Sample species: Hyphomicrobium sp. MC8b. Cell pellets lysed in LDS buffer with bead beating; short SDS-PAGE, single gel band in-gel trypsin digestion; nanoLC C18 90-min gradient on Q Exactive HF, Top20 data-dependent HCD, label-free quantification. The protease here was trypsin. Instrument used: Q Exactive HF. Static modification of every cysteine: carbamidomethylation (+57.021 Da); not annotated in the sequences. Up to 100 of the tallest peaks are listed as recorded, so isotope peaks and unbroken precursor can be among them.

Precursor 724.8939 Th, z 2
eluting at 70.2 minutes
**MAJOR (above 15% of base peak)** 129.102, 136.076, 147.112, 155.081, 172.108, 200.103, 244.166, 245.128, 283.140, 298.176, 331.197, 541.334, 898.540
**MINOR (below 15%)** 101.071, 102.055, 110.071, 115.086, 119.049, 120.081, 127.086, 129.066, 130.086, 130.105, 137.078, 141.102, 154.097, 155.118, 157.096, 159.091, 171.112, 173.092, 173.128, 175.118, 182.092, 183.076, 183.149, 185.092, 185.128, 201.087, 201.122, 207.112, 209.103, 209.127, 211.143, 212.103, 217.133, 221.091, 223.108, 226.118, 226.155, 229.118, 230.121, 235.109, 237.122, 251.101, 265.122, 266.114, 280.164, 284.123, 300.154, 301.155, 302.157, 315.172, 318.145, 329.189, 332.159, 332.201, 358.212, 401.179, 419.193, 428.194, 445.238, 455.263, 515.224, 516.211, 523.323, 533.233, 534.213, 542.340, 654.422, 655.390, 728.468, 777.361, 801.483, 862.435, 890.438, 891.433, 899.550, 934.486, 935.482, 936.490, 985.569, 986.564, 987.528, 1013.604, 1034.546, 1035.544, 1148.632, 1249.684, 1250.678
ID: QATYSPFLPISPK [99%]
Modified residues: none | Monoisotopic mass: 1447.7711 Da | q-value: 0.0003 | Source protein: Lysine--tRNA ligase (lysS, A0A1I7MXR0) | Position in protein: 190-202
Explained peaks: 136.08 is immonium Y, 541.33 is y(5), 244.17 is y(2), 898.54 is y(8), 331.20 is y(3), 129.10 is y(1)-18, 155.08 is int. AT-18, 172.11 is a(2), 245.13 is int. PF, 200.10 is b(2), 298.18 is int. PIS, 283.14 is b(3)-18, 147.11 is y(1), 985.57 is y(9), 358.21 is int. PFL, 542.34 is y(5) iso1, 120.08 is immonium F, 182.09 is b(2)-18, 201.12 is int. IS, 899.55 is y(8) iso1, 183.08 is b(2)-17, 654.42 is y(6), 183.15 is int. LP-28, 226.16 is y(2)-18, 217.13 is int. PF-28, 284.12 is b(3)-17, 211.14 is int. LP, 890.44 is b(8)-18, 986.56 is y(9) iso1, 332.16 is int. SPF, 101.07 is a(1), 130.09 is y(1)-17, 173.09 is int. AT, 1148.63 is y(10), 777.36 is b(7)-18, 1249.68 is y(11), 137.08 is immonium Y iso1, 185.09 is int. SP, 280.16 is int. PIS-18, 223.11 is int. YS-28, 455.26 is int. PFLP, 251.10 is int. YS, 157.10 is int. SP-28, 523.32 is y(5)-18, 533.23 is b(5)-18, 1250.68 is y(11) iso1, 173.13 is int. IS-28, 801.48 is y(7), 130.11 is y(1)-18 iso1, 332.20 is y(3) iso1, 534.21 is b(5)-17, 891.43 is b(8)-18 iso1